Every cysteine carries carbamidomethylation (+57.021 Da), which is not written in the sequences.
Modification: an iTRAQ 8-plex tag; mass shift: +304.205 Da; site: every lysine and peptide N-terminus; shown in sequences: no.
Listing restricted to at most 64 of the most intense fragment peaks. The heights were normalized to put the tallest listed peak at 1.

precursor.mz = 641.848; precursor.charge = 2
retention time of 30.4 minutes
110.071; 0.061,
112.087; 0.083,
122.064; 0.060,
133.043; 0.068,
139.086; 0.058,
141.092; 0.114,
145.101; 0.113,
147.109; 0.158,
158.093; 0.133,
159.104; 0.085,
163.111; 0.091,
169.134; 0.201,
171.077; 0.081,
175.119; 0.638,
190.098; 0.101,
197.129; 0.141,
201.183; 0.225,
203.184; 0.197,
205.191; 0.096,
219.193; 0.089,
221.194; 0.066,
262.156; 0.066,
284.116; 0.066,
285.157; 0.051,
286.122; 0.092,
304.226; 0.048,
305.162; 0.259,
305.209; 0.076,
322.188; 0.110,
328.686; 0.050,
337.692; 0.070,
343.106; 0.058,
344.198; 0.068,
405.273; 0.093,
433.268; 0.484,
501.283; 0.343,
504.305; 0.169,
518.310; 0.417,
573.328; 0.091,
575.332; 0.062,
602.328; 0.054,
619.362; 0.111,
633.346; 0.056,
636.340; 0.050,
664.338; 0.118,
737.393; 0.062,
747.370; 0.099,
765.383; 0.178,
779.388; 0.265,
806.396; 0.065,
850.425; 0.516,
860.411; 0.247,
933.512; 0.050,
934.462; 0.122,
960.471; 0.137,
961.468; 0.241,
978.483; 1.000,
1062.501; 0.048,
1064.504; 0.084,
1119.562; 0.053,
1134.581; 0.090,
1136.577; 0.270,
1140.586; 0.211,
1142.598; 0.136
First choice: QACTPVFR
Probability: 99%
Also possible: none in contention
Calculated mass: 1281.6806 Da; Cleavages seen: 6 of 7; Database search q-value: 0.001; Protein match: Serine hydroxymethyltransferase (SHMT2, A0A452DPN1); Measured neutral mass: 1281.681 Da; Order not shown by the fragments: P5-V6
Peak annotations:
* 175.119 = y1+
* 850.425 = y7+
* 433.268 = b1+
* 518.310 = y4+
* 501.283 = y4-NH3+
* 779.388 = y6+
* 305.162 = y2-NH3+
* 169.134 = internal-PV-CO
* 765.383 = b4+
* 504.305 = b2+
* 197.129 = internal-PV
* 158.093 = y1-NH3+
* 664.338 = b3+
* 619.362 = y5+
* 322.188 = y2+
* 747.370 = b4-H2O+
* 405.273 = a1+
* 112.087 = R-NH3 immonium
* 344.198 = internal-PVF
* 133.043 = C(cam) immonium
* 737.393 = a4+
* 602.328 = y5-NH3+
* 636.340 = a3+

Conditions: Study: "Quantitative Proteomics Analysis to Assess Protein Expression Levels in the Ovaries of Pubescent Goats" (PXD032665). In terms of species, the sample is from Capra hircus. Proteins were proteolysed with trypsin. Acquired on Q Exactive HF.